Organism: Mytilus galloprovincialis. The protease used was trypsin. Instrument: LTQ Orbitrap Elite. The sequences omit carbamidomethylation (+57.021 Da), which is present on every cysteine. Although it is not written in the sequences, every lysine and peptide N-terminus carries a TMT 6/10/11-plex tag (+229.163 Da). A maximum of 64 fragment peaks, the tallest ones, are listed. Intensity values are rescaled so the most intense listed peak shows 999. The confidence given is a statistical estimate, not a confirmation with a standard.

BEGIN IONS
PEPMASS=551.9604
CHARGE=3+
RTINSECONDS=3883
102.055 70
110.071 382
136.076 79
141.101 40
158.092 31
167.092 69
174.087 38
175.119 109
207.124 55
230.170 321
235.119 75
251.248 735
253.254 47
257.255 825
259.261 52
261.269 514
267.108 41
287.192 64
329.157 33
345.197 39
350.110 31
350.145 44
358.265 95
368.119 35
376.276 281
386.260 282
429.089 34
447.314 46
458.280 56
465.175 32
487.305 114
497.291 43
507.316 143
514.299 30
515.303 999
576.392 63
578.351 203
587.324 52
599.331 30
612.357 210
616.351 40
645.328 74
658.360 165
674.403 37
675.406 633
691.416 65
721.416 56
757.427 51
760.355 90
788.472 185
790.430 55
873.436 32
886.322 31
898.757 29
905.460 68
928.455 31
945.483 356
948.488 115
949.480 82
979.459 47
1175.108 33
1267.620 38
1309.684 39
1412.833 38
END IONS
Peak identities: 376.276 is y(1), 507.316 is y(2), 578.351 is y(3), 675.406 is y(4), 790.430 is y(5), 905.460 is y(6), 287.192 is b(1), 386.260 is b(2), 515.303 is b(3), 612.357 is b(4), 497.291 is b(3)-H2O, 358.265 is a(2), 487.305 is a(3), 207.124 is PH-CO internal, 235.119 is PH internal, 350.145 is PHD internal, 368.119 is HDD internal, 465.175 is PHDD internal, 102.055 is immonium E, 110.071 is immonium H, 230.170 is whole tag
Top candidate: GVEPHDDPAMK (confidence 0.99)
Mods: only the fixed ones
Theoretical neutral mass: 1652.8598 Da
Matched intensity: 48%
Bond coverage: 10 of 10
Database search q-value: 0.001
From protein: Cytoplasmic FMR1-interacting protein (MGAL_10B046681, A0A8B6F6V7)
Protein's organism: Mytilus galloprovincialis
Order not shown by the fragments: none